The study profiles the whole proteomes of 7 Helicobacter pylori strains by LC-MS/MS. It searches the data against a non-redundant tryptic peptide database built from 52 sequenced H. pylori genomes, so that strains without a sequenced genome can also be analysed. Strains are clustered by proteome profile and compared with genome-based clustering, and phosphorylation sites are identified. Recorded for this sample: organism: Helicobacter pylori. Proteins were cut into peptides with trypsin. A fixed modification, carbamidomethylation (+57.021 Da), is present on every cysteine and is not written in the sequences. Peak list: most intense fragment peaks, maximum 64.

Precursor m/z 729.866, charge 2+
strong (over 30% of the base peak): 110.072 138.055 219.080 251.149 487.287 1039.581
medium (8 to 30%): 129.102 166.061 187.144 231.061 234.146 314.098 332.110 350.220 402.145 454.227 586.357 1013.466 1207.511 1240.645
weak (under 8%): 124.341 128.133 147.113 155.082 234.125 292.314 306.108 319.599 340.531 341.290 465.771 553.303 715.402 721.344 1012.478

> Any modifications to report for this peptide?
Yes. Modification entry: oxidation on M2.

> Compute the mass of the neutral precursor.
Using (m/z − 1.00728) × 2, the mass is 1457.717 Da.

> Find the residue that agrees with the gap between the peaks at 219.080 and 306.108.
Between the peaks lies a gap of 87.028, matching serine (S), for which the residue mass is 87.032.

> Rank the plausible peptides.
  AM(ox)SNPNLEVPGVSK, 99%

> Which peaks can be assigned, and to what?
| m/z | ion |
|---|---|
| 147.113 | y1 |
| 234.146 | y2 |
| 487.287 | y5 |
| 586.357 | y6 |
| 715.402 | y7 |
| 1039.581 | y10 |
| 1240.645 | y12 |
| 219.080 | b2 |
| 306.108 | b3 |
| 129.102 | y1-H2O |
| 155.082 | b2-CH4SO |
| 402.145 | b4-H2O |
| 721.344 | prec-NH3^2 |
| 454.227 | int. PNLE |